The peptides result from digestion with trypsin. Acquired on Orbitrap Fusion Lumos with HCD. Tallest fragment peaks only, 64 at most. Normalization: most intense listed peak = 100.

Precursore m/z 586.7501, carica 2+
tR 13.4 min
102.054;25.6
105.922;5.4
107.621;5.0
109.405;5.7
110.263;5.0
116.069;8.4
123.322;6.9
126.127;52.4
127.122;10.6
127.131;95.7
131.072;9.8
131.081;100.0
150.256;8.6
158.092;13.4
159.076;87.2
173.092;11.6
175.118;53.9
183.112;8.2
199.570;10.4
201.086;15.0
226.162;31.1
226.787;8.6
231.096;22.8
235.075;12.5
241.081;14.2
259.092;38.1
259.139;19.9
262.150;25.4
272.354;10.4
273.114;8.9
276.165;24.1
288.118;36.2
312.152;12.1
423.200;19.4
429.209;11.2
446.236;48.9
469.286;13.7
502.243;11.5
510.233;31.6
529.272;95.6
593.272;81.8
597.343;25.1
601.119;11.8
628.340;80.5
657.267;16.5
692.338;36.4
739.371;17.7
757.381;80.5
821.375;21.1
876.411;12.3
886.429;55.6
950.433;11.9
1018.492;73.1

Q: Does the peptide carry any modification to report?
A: Yes. To be listed: oxidation on M6 and oxidation on M8.

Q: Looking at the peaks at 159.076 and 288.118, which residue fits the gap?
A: Gap of 129.042 observed, consistent with residue mass 129.043 for glutamate (E).

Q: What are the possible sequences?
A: SAEEVM[Oxidation]SM[Oxidation]TR
Conf.: secure, 99%

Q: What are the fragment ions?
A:
102.054	imm(E)
131.081	a2
158.092	y1-NH3
159.076	b2
175.118	y1
259.139	y2-NH3
276.165	y2
288.118	b3
423.200	y3
446.236	y4-CH4SO
510.233	y4
593.272	y5-CH4SO
657.267	y5
692.338	y6-CH4SO
821.375	y7-CH4SO

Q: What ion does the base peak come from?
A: The signal at m/z 131.081 corresponds to a2, namely the first 2 residues (SA), charge 1+, minus CO.